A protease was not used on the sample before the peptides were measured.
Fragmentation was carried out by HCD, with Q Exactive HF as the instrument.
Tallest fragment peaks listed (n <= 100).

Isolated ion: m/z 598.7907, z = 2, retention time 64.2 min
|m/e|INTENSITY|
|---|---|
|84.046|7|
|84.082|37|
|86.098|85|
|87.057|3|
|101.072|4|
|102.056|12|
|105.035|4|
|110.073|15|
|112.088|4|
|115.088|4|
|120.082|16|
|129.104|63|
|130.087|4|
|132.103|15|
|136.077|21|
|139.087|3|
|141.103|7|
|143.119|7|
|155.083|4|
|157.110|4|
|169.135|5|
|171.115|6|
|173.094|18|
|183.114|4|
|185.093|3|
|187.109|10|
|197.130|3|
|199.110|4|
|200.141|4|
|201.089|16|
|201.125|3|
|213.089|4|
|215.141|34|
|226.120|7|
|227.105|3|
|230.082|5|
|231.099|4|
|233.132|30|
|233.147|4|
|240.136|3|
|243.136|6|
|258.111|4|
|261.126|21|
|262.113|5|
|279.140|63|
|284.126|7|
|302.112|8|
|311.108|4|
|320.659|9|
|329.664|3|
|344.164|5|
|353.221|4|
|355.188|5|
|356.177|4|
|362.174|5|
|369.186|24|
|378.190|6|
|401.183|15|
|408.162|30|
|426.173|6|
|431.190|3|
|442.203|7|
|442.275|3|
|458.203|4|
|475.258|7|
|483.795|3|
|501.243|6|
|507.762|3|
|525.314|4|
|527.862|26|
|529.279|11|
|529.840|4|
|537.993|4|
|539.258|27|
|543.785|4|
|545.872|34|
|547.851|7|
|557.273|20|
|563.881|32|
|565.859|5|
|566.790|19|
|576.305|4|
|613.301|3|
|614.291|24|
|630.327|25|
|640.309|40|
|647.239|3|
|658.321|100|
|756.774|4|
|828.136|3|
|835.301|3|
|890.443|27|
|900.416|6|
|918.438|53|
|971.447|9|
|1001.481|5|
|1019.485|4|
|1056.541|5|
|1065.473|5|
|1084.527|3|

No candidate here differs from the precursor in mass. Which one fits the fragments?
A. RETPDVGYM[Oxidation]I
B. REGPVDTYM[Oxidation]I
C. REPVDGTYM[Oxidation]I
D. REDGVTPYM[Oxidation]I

D, i.e. REDGVTPYM[Oxidation]I.

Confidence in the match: very high, 99%
Fragment assignments: y1 = 132.103; y2 = 279.140; y3 = 442.203; y4 = 539.258; y5 = 640.309; b3 = 401.183; b4 = 458.203; b5 = 557.273; b6 = 658.321; b6^2+ = 329.664; b7^2+ = 378.190; b8 = 918.438; b9 = 1065.473; y2-CH4SO = 215.141; y2-H2O = 261.126; y4-CH4SO = 475.258; y5-CH4SO = 576.305; b6-H2O^2+ = 320.659; b7-H2O^2+ = 369.186; b9-CH4SO = 1001.481; a5 = 529.279; a6 = 630.327; a8 = 890.443; p-CH4SO^2+ = 566.790; internal TPY-H2O = 344.164; internal TPY = 362.174; internal PYM[Oxidation] = 408.162; Imm-E-H2O = 84.046; Imm-L/I = 86.098; Imm-E = 102.056; Imm-R-NH3 = 112.088; Imm-Y = 136.077